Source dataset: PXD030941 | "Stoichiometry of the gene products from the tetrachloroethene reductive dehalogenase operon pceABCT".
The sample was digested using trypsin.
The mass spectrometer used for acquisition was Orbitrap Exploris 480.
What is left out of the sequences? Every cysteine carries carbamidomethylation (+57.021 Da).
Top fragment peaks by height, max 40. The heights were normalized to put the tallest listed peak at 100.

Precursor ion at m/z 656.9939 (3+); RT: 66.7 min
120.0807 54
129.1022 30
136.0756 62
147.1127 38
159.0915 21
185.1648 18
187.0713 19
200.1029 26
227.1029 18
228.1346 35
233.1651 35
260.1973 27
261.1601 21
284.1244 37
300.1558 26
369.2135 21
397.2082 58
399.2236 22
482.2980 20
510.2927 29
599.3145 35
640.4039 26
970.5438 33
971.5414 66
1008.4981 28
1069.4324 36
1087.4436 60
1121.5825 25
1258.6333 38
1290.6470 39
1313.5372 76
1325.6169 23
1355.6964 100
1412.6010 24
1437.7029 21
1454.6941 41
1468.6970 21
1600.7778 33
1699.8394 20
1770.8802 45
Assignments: 1087.4436: b(10), 1313.5372: b(12) +PE, 1412.6010: b(13) +V, 1069.4324: b(10)-H2O, 120.0807: imm F
Best match: FQQHEGDTGSPEVQIALL, 0.60; else anything else, 0.40
Measured neutral mass: 1967.960 Da